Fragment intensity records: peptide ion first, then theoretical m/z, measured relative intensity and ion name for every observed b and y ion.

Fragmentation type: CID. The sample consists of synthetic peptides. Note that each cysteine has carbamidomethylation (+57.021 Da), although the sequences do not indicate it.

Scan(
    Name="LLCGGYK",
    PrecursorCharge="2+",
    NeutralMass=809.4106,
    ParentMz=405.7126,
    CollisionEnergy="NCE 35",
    peaks={227.175: (23, "b(2)"), 292.628: (3, "y(5)^2"), 349.171: (2, "y(6)^2"), 387.206: (8, "b(3)"), 424.219: (9, "y(4)"), 584.250: (100, "y(5)"), 697.334: (9, "y(6)")}
)

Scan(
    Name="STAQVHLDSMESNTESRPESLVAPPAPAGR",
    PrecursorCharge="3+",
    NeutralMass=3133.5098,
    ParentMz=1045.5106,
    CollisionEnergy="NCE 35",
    peaks={388.183: (1, "b(4)"), 400.230: (3, "y(4)"), 470.230: (2, "b(9)^2"), 471.267: (2, "y(5)"), 487.251: (5, "b(5)"), 535.750: (2, "b(10)^2"), 568.320: (2, "y(6)"), 582.822: (1, "y(12)^2"), 600.272: (2, "b(11)^2"), 624.310: (10, "b(6)"), 631.349: (3, "y(13)^2"), 643.788: (2, "b(12)^2"), 665.373: (17, "y(7)"), 700.809: (1, "b(13)^2"), 709.399: (3, "y(14)^2"), 736.410: (9, "y(8)"), 737.394: (14, "b(7)"), 751.333: (4, "b(14)^2"), 752.915: (25, "y(15)^2"), 815.854: (3, "b(15)^2"), 817.436: (6, "y(16)^2"), 835.478: (6, "y(9)"), 852.421: (9, "b(8)"), 859.370: (3, "b(16)^2"), 867.960: (7, "y(17)^2"), 924.982: (3, "y(18)^2"), 937.421: (8, "b(17)^2"), 939.453: (8, "b(9)"), 948.562: (7, "y(10)"), 968.498: (22, "y(19)^2"), 985.947: (3, "b(18)^2"), 1033.019: (15, "y(20)^2"), 1035.595: (8, "y(11)"), 1070.494: (3, "b(10)"), 1093.985: (2, "b(20)^2"), 1098.539: (12, "y(21)^2"), 1142.055: (50, "y(22)^2"), 1150.527: (7, "b(21)^2"), 1164.637: (2, "y(12)"), 1199.536: (83, "b(11)"), 1235.579: (19, "b(23)^2"), 1256.111: (64, "y(24)^2"), 1261.690: (8, "y(13)"), 1284.106: (3, "b(24)^2"), 1286.568: (3, "b(12)"), 1324.640: (100, "y(25)^2"), 1332.632: (4, "b(25)^2"), 1368.151: (3, "b(26)^2"), 1374.174: (23, "y(26)^2"), 1400.611: (2, "b(13)"), 1438.204: (2, "y(27)^2"), 1452.196: (1, "b(28)^2"), 1473.722: (2, "y(28)^2"), 1480.706: (3, "b(29)^2"), 1504.823: (3, "y(15)"), 1630.701: (4, "b(15)"), 1717.733: (1, "b(16)"), 1734.913: (2, "y(17)")}
)

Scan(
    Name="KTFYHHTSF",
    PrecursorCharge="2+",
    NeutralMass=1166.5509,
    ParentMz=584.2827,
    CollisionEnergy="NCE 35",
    peaks={166.086: (8, "y(1)"), 253.118: (13, "y(2)"), 354.166: (13, "y(3)"), 377.218: (5, "b(3)"), 396.177: (8, "y(6)^2"), 407.703: (8, "b(6)^2"), 458.227: (10, "b(7)^2"), 491.225: (10, "y(4)"), 501.743: (100, "b(8)^2"), 520.235: (33, "y(8)^2"), 540.282: (23, "b(4)"), 628.284: (8, "y(5)"), 677.341: (13, "b(5)"), 791.347: (5, "y(6)"), 814.399: (13, "b(6)"), 915.447: (8, "b(7)"), 938.416: (10, "y(7)"), 1002.479: (5, "b(8)"), 1039.463: (21, "y(8)")}
)

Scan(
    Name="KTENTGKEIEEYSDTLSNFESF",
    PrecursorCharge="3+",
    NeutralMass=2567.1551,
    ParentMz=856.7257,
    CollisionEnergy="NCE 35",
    peaks={253.118: (4, "y(2)"), 382.161: (2, "y(3)"), 501.267: (3, "b(9)^2"), 529.229: (3, "y(4)"), 565.788: (6, "b(10)^2"), 630.309: (7, "b(11)^2"), 631.305: (2, "b(6)"), 643.272: (3, "y(5)"), 711.841: (22, "b(12)^2"), 730.304: (25, "y(6)"), 755.357: (9, "b(13)^2"), 759.400: (2, "b(7)"), 812.870: (13, "b(14)^2"), 843.388: (3, "y(7)"), 863.394: (2, "b(15)^2"), 919.936: (50, "b(16)^2"), 944.436: (3, "y(8)"), 963.452: (20, "b(17)^2"), 1020.474: (31, "b(18)^2"), 1059.463: (2, "y(9)"), 1094.008: (36, "b(19)^2"), 1130.569: (1, "b(10)"), 1146.495: (5, "y(10)"), 1158.529: (100, "b(20)^2"), 1202.045: (34, "b(21)^2"), 1220.537: (2, "y(21)^2"), 1309.558: (2, "y(11)"), 1438.601: (1, "y(12)")}
)

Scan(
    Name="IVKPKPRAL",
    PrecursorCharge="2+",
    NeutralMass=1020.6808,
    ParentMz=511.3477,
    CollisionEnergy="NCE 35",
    peaks={213.160: (3, "b(2)"), 228.650: (2, "y(4)^2"), 341.255: (4, "b(3)"), 405.271: (67, "y(7)^2"), 410.282: (2, "b(7)^2"), 445.800: (3, "b(8)^2"), 454.806: (13, "y(8)^2"), 456.293: (6, "y(4)"), 584.388: (2, "y(5)"), 681.441: (100, "y(6)"), 809.536: (8, "y(7)")}
)

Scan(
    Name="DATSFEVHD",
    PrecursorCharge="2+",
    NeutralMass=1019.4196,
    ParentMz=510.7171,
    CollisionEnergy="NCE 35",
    peaks={187.071: (24, "b(2)"), 271.104: (20, "y(2)"), 288.119: (32, "b(3)"), 323.645: (3, "y(5)^2"), 367.161: (5, "y(6)^2"), 370.172: (29, "y(3)"), 375.151: (12, "b(4)"), 417.685: (55, "y(7)^2"), 444.198: (11, "b(8)^2"), 453.204: (16, "y(8)^2"), 499.215: (66, "y(4)"), 522.219: (8, "b(5)"), 646.283: (88, "y(5)"), 651.262: (22, "b(6)"), 733.315: (100, "y(6)"), 750.330: (16, "b(7)"), 834.363: (76, "y(7)"), 887.389: (4, "b(8)")}
)

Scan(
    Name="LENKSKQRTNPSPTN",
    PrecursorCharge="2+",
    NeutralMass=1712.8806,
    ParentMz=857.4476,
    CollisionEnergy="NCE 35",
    peaks={243.134: (7, "b(2)"), 331.161: (29, "y(3)"), 357.177: (7, "b(3)"), 485.272: (19, "b(4)"), 492.783: (4, "b(8)^2"), 515.246: (34, "y(5)"), 572.304: (21, "b(5)"), 600.328: (5, "b(10)^2"), 629.289: (13, "y(6)"), 648.855: (15, "b(11)^2"), 679.363: (16, "y(12)^2"), 692.371: (100, "b(12)^2"), 700.399: (21, "b(6)"), 730.337: (33, "y(7)"), 736.384: (76, "y(13)^2"), 740.897: (9, "b(13)^2"), 791.421: (72, "b(14)^2"), 800.906: (64, "y(14)^2"), 886.438: (9, "y(8)"), 984.559: (18, "b(8)"), 1014.496: (49, "y(9)"), 1085.606: (16, "b(9)"), 1142.591: (38, "y(10)"), 1199.649: (89, "b(10)"), 1229.623: (64, "y(11)"), 1296.702: (4, "b(11)"), 1383.734: (20, "b(12)"), 1471.761: (2, "y(13)")}
)

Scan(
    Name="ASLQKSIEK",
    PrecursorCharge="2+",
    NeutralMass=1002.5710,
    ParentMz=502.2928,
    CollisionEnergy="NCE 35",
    peaks={147.113: (9, "y(1)"), 159.076: (3, "b(2)"), 272.160: (3, "b(3)"), 276.155: (18, "y(2)"), 302.687: (6, "y(5)^2"), 366.716: (6, "y(6)^2"), 389.239: (12, "y(3)"), 400.219: (12, "b(4)"), 423.258: (100, "y(7)^2"), 429.240: (6, "b(8)^2"), 466.774: (85, "y(8)^2"), 476.271: (62, "y(4)"), 528.314: (6, "b(5)"), 604.366: (56, "y(5)"), 615.346: (12, "b(6)"), 728.430: (12, "b(7)"), 732.425: (44, "y(6)"), 845.509: (15, "y(7)"), 857.473: (38, "b(8)")}
)

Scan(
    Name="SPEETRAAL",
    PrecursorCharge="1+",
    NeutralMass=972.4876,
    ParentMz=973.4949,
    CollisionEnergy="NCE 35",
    peaks={314.135: (4, "b(3)"), 430.277: (4, "y(4)"), 443.177: (5, "b(4)"), 531.325: (100, "y(5)"), 544.225: (5, "b(5)"), 660.367: (73, "y(6)"), 700.326: (43, "b(6)"), 771.363: (18, "b(7)"), 789.410: (36, "y(7)"), 842.400: (28, "b(8)"), 886.463: (7, "y(8)")}
)

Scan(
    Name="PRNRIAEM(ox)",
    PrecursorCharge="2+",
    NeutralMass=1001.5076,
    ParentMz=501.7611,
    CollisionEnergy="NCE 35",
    peaks={166.053: (21, "y(1)"), 254.161: (8, "b(2)"), 262.656: (9, "b(4)^2"), 295.096: (4, "y(2)"), 319.198: (4, "b(5)^2"), 354.717: (9, "b(6)^2"), 366.133: (3, "y(3)"), 368.204: (5, "b(3)"), 419.238: (100, "b(7)^2"), 453.235: (8, "y(7)^2"), 479.217: (31, "y(4)"), 524.305: (6, "b(4)"), 635.318: (5, "y(5)"), 637.389: (1, "b(5)"), 708.426: (5, "b(6)"), 749.361: (9, "y(6)"), 837.469: (9, "b(7)")}
)

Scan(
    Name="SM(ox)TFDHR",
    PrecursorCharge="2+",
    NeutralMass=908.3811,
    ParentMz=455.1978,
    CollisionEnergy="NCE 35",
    peaks={175.119: (8, "y(1)"), 235.075: (25, "b(2)"), 312.178: (79, "y(2)"), 336.122: (15, "b(3)"), 338.164: (12, "y(5)^2"), 411.682: (10, "y(6)^2"), 427.205: (79, "y(3)"), 574.273: (33, "y(4)"), 598.218: (19, "b(5)"), 675.321: (100, "y(5)"), 735.277: (6, "b(6)")}
)

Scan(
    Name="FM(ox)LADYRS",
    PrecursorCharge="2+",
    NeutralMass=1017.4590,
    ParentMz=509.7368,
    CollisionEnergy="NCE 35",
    peaks={262.151: (4, "y(2)"), 295.111: (34, "b(2)"), 408.195: (21, "b(3)"), 425.214: (49, "y(3)"), 436.203: (9, "y(7)^2"), 457.215: (23, "b(7)^2"), 479.232: (28, "b(4)"), 540.241: (30, "y(4)"), 594.259: (22, "b(5)"), 611.278: (37, "y(5)"), 724.362: (100, "y(6)"), 757.323: (5, "b(6)"), 871.398: (3, "y(7)"), 913.424: (14, "b(7)")}
)

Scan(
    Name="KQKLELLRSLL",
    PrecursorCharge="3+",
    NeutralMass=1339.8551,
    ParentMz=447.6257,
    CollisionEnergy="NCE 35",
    peaks={132.102: (9, "y(1)"), 245.186: (3, "y(2)"), 249.674: (3, "b(4)^2"), 257.161: (5, "b(2)"), 301.205: (5, "y(5)^2"), 314.195: (6, "b(5)^2"), 332.218: (3, "y(3)"), 357.747: (12, "y(6)^2"), 370.737: (10, "b(6)^2"), 385.256: (8, "b(3)"), 422.269: (3, "y(7)^2"), 427.279: (6, "b(7)^2"), 478.811: (1, "y(8)^2"), 488.319: (36, "y(4)"), 498.340: (5, "b(4)"), 505.329: (8, "b(8)^2"), 542.858: (18, "y(9)^2"), 548.846: (9, "b(9)^2"), 601.403: (67, "y(5)"), 605.388: (100, "b(10)^2"), 606.887: (53, "y(10)^2"), 627.382: (4, "b(5)"), 714.487: (46, "y(6)"), 740.466: (1, "b(6)"), 843.530: (6, "y(7)"), 956.614: (4, "y(8)")}
)

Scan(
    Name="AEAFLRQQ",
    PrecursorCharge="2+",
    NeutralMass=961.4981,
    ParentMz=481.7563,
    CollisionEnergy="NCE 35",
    peaks={147.076: (10, "y(1)"), 201.087: (60, "b(2)"), 272.124: (40, "b(3)"), 272.664: (10, "y(4)^2"), 275.135: (13, "y(2)"), 346.198: (3, "y(5)^2"), 381.716: (63, "y(6)^2"), 408.722: (10, "b(7)^2"), 419.193: (30, "b(4)"), 431.236: (93, "y(3)"), 446.238: (40, "y(7)^2"), 532.277: (30, "b(5)"), 544.320: (87, "y(4)"), 688.378: (40, "b(6)"), 691.389: (77, "y(5)"), 762.426: (100, "y(6)"), 816.436: (47, "b(7)")}
)